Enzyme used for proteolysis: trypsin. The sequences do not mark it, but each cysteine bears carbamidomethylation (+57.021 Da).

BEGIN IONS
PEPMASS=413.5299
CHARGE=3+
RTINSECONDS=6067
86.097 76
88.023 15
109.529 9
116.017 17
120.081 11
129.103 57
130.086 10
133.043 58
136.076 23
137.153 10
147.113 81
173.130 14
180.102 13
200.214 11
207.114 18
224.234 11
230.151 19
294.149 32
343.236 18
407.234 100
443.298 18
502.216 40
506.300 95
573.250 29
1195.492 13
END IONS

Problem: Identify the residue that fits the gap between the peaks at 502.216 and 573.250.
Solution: The interval measures 71.034 and matches alanine (A), residue mass 71.037.

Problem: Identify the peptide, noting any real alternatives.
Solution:
- DKEEACVLM(+15.99)K | 99%

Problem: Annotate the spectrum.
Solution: 86.097 [immonium L/I] | 129.103 [y1-H2O] | 130.086 [y1-NH3] | 133.043 [immonium C(cam)] | 147.113 [y1] | 230.151 [y2-CH4SO] | 294.149 [y2] | 343.236 [y3-CH4SO] | 407.234 [y3] | 502.216 [b4] | 506.300 [y4] | 573.250 [b5]

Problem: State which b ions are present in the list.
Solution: b4 and b5.

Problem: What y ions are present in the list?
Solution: y1, y2, y3 and y4.